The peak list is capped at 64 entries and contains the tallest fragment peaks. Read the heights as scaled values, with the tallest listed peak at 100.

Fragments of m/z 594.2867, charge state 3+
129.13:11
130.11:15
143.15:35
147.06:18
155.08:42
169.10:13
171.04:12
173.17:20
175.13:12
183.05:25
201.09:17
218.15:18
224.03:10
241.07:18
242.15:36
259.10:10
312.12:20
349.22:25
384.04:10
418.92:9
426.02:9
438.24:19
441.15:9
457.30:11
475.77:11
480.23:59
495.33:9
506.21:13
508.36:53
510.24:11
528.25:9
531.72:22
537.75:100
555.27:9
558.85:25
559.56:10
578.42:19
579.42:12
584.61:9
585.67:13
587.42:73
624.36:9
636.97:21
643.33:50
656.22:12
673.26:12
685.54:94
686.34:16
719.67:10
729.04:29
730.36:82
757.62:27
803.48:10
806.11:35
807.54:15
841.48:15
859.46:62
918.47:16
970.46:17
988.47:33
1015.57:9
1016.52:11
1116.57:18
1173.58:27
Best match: AVPGSPVGPSTSTHSEDR [98%]
PTMs: none
Chemical formula: C73H117N23O29
Monoisotopic mass: 1779.8388 Da
Intensity explained: 39%
Cleavages seen: 11 of 17
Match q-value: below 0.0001
Protein: Kelch domain-containing protein 7B (KLHDC7B, Q96G42)
Protein positions: 21-38
Measured neutral mass: 1779.838 Da
Order taken from the database: A1-V2, P9-T11, S12-T13, S15-D17
Ion assignments: y1 = 175.13; y4 = 506.21; y5 = 643.33; y10 = 1116.57; y10^2+ = 558.85; y11 = 1173.58; y11^2+ = 587.42; y12^2+ = 636.97; y13^2+ = 685.54; y14^2+ = 729.04; y15^2+ = 757.62; y16^2+ = 806.11; y16^3+ = 537.75; b2 = 171.04; b11^2+ = 475.77; a2 = 143.15; y9^2+ or b12-H2O^2+ = 510.24

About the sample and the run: Sample source (organism): Homo sapiens. Peptides were generated by digestion with trypsin. For these measurements the instrument was Orbitrap Eclipse and fragmentation was done by HCD. Fragments were measured at unit resolution, so match them within 0.5 m/z.